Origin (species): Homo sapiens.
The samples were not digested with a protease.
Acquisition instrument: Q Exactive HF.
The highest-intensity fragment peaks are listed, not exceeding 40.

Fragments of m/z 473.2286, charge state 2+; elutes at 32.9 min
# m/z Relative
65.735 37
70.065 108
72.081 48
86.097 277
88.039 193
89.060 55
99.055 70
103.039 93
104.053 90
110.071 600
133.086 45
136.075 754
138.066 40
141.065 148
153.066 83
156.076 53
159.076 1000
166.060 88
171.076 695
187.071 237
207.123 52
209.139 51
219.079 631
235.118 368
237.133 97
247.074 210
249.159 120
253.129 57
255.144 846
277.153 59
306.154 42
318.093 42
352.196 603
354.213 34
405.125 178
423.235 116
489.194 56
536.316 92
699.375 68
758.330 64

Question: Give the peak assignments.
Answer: y2 (255.144); Imm-Y (136.075); a2 (219.079); y3 (352.196); Imm-H (110.071); internal-PH (235.118); Imm-L/I (86.097); b2 (247.074); a1 (88.039); internal-YL-CO (249.159); y4 (423.235); Imm-P (70.065); y2-H2O (237.133); y5 (536.316); Imm-M (104.053); y6 (699.375); internal-YL (277.153); internal-PH-CO (207.123); Imm-V (72.081); internal-APH (306.154)

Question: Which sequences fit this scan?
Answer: DMYLAPHV, 0.99

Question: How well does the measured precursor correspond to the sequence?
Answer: The theoretical value, m/z 473.2286, yields a relative error of +0.1 ppm.

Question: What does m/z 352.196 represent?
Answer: The ion y3 accounts for m/z 352.196: the last 3 residues (PHV), charge 1+.